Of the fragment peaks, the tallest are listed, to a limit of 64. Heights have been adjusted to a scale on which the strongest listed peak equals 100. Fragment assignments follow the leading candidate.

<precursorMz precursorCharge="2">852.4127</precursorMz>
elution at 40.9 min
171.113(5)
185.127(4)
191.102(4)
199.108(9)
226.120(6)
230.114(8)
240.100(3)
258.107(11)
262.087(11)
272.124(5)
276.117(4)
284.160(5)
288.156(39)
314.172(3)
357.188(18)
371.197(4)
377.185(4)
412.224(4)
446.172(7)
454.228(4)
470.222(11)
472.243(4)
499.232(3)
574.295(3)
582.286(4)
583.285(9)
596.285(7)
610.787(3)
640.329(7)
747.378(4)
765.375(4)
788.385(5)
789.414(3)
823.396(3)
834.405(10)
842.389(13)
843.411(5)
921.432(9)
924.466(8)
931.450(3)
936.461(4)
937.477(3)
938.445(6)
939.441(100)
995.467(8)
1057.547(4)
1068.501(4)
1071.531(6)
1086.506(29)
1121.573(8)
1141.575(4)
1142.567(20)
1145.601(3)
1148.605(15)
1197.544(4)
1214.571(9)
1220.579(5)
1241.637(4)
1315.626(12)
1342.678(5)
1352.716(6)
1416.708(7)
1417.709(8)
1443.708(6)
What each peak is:
185.127,y1 +R(+10.01)
314.172,y2 +E
842.389,y7
939.441,y8 +P
470.222,y8++
1086.506,y9 +F
1214.571,y10 +Q
1315.626,y11 +T
276.117,b3 +TSS
765.375,b7
921.432,y8-H2O
1068.501,y9-H2O
1197.544,y10-NH3
258.107,b3-H2O
371.197,b4-H2O
472.243,b5-H2O
747.378,b7-H2O
843.411,p-H2O++
230.114,internal-TQ
288.156,internal-SSL
377.185,internal-TQF
Likeliest peptide: TSSLTQFPPSQSEER(+10.01) (99%)
Molecular formula: C65[13C]6H112N16[15N]4O28
Calculated mass: 1702.8038 Da
Matched intensity: 51%
Protein: Ran-binding protein 3 (RANBP3, Q9H6Z4)
Organism: Homo sapiens
Measured neutral mass: 1702.811 Da
Order not shown by the fragments: T1-S3, P9-E13

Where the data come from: Biological source: Homo sapiens. The peptides result from digestion with trypsin. Mass spectrometer: Q Exactive Plus. Fragmentation method: HCD.